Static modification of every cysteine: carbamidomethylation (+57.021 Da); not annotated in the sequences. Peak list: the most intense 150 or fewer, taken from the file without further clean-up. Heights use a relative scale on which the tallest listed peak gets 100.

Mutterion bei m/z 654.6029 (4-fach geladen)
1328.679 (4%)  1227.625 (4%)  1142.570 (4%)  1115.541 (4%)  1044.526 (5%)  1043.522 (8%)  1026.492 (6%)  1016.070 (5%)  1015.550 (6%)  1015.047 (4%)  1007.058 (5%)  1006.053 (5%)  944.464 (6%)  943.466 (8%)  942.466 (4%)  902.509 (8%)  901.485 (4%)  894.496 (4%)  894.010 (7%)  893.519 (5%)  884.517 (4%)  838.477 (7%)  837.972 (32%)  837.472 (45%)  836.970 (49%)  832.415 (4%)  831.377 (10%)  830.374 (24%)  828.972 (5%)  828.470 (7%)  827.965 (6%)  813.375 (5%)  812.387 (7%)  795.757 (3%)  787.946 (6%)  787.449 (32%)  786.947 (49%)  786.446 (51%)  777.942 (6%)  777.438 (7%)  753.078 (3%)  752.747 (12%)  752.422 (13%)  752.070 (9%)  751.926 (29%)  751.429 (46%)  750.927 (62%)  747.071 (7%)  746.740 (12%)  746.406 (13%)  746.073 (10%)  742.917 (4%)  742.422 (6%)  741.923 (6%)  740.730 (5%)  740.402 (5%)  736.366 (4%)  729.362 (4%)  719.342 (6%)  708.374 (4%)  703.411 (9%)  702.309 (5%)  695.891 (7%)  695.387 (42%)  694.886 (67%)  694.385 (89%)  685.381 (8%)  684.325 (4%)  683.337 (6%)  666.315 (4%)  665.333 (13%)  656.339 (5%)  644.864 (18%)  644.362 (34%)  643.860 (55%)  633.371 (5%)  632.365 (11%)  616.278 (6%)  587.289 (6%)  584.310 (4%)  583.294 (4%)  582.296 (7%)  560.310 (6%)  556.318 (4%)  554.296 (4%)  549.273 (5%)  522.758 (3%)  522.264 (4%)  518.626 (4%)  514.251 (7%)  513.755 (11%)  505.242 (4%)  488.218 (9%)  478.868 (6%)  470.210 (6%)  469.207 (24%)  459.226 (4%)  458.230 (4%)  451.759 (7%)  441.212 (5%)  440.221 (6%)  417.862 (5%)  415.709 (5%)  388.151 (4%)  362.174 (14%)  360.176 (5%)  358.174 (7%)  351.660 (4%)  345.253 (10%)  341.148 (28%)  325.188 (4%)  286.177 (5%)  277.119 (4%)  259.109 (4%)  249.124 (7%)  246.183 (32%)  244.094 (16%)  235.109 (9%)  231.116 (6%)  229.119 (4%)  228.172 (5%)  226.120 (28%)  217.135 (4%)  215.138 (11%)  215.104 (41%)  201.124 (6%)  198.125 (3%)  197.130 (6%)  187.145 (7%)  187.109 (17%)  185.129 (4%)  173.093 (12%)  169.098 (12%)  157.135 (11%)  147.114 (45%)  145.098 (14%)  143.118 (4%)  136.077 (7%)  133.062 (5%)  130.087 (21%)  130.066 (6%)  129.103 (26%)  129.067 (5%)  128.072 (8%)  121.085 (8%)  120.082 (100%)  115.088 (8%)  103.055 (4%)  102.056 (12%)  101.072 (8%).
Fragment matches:
ion	m/z
immonium Q	101.072
immonium E	102.056
immonium F	120.082
immonium F+i	121.085
internal AG	129.067
y1-18	129.103
y1-17	130.087
internal TA-28	145.098
y1	147.114
internal AL-28	157.135
internal TA	173.093
internal AL	185.129
a2	187.109
internal LT-28	187.145
internal LT-18	197.130
internal PQ-28	198.125
internal EV-28	201.124
b2	215.104
internal LT	215.138
internal PQ	226.120
y2-18	228.172
internal EV	229.119
internal QD	244.094
y2	246.183
internal LTA	286.177
internal PQD	341.148
y3	345.253
b3	362.174
b4-18	441.212
internal DQLT	458.230
b4	459.226
internal PQDQ	469.207
internal PQDQ+i	470.210
internal DFPQ	488.218
internal PQDQL	582.296
internal PQDQL+i	583.294
b5	587.289
y6	632.365
y6+i	633.371
y12^2	643.860
y12^2+i	644.362
y12^2+2i	644.864
internal PQDQLT	683.337
y13^2	694.385
y13^2+i	694.886
y13^2+2i	695.387
y13^2+3i	695.891
b6	702.309
y7	703.411
y14-18^2	741.923
y14-18^2+i	742.422
y14-18^2+2i	742.917
y14^2	750.927
y14^2+i	751.429
y14^2+2i	751.926
y21^3	752.070
y14^2+3i	752.422
y15-18^2	777.438
y15-18^2+i	777.942
y15^2	786.446
y15^2+i	786.947
y15^2+2i	787.449
y15^2+3i	787.946
y16-18^2	827.965
y16-18^2+i	828.470
y16-18^2+2i	828.972
b7	830.374
b7+i	831.377
y16^2	836.970
y16^2+i	837.472
y16^2+2i	837.972
y16^2+3i	838.477
y17-18^2	884.517
y17^2	893.519
b8	943.466
b8+i	944.464
y19-18^2	1006.053
y19^2	1015.047
y19^2+i	1015.550
b9-18	1026.492
b10	1115.541
Leading candidate: VDFPQDQLTALTGRIQEAGTEVVK
How sure: very high, 99%
Chemical formula: C114H187N31O39
Calculated mass: 2614.3602 Da
Mass error: +8.5 ppm
Source protein: Malate dehydrogenase, mitochondrial (MDH2, P40926)
Residues: 216-239
Taxon: Homo sapiens
Precursor neutral mass: 2614.382 Da

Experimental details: Species of origin: Homo sapiens. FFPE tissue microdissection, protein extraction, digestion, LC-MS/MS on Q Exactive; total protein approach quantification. Sample details: material: colorectal tissue, microdissected cells (FFPE); clinical group: adenoma. Proteins were subjected to digestion with trypsin. MS/MS fragmentation: HCD.